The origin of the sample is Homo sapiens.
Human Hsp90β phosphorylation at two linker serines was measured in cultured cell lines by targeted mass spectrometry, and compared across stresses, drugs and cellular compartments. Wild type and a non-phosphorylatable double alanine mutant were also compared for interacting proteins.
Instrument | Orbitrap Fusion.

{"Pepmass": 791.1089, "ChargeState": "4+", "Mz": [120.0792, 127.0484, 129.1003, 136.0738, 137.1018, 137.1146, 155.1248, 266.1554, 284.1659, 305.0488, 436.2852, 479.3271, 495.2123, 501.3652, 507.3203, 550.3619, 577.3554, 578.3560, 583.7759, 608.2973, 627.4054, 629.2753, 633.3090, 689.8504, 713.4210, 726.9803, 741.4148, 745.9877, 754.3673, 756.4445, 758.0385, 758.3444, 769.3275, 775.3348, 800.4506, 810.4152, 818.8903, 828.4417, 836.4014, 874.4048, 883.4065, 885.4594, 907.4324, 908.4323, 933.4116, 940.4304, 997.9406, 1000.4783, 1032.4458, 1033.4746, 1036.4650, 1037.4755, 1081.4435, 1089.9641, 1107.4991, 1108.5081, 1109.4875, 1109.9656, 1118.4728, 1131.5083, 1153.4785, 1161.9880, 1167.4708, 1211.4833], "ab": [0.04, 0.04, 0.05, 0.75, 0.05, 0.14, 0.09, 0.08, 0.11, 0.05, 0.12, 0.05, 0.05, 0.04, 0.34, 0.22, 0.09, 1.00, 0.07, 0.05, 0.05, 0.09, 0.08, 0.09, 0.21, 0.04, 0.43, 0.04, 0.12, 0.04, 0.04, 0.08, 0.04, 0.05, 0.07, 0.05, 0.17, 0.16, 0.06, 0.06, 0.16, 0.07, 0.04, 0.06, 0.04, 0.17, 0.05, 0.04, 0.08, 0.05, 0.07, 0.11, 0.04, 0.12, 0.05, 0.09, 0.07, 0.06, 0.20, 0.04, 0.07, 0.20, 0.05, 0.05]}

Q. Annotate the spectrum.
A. [(136.0738, "imm(Y)"), (137.1146, "y1-H2O"), (155.1248, "y1"), (266.1554, "y2-H2O"), (284.1659, "y2"), (436.2852, "b4"), (479.3271, "a5"), (507.3203, "b5"), (550.3619, "a6"), (578.3560, "b6"), (583.7759, "y9^2+"), (629.2753, "y5"), (633.3090, "y10^2+"), (689.8504, "y11^2+"), (713.4210, "a7"), (741.4148, "b7"), (754.3673, "y12^2+"), (800.4506, "a8"), (818.8903, "y13^2+"), (828.4417, "b8"), (874.4048, "y14-H2O^2+"), (883.4065, "y14^2+"), (885.4594, "b9"), (940.4304, "y15^2+"), (997.9406, "y16^2+"), (1000.4783, "b10"), (1032.4458, "y17-H3PO4^2+"), (1081.4435, "y17^2+"), (1089.9641, "y18-H3PO4^2+"), (1118.4728, "y19-H3PO4^2+"), (1161.9880, "y20-H3PO4^2+"), (1167.4708, "b11")]

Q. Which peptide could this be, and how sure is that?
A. R[Label:13C(6)15N(4)]GLVAAYSGDS[Phospho]DNEEELVER[Label:13C(6)15N(4)]LESEEEK[Label:13C(6)15N(2)] (prob. 99%)

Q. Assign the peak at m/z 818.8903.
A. For m/z 818.8903, the assignment is y13^2+: the last 13 residues (EELVERLESEEEK), charge 2+.